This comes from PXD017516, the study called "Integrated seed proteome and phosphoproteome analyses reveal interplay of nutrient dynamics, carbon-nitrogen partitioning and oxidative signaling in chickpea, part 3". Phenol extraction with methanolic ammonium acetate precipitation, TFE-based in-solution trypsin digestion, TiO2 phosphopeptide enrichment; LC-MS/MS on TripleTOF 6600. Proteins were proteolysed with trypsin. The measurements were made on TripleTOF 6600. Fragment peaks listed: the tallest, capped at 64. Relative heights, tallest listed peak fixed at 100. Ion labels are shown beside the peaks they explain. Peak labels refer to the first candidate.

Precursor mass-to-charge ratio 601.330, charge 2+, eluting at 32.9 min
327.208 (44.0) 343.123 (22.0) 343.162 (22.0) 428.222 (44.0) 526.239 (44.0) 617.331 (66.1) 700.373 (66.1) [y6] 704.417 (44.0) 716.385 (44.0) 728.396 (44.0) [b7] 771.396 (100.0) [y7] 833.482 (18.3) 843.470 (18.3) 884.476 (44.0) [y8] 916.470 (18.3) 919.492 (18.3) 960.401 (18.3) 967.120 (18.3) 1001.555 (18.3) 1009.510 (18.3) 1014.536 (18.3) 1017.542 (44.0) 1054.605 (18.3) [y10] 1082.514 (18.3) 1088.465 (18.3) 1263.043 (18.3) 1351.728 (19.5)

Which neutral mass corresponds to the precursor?
1200.645 Da, obtained as 2 × (m/z − 1.00728).

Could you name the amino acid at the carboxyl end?
Arginine, i.e. R.

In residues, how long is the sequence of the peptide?
The peptide is 11 residues long.

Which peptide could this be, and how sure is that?
FGLLAPEALDR (prob. 98%)

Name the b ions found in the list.
b7.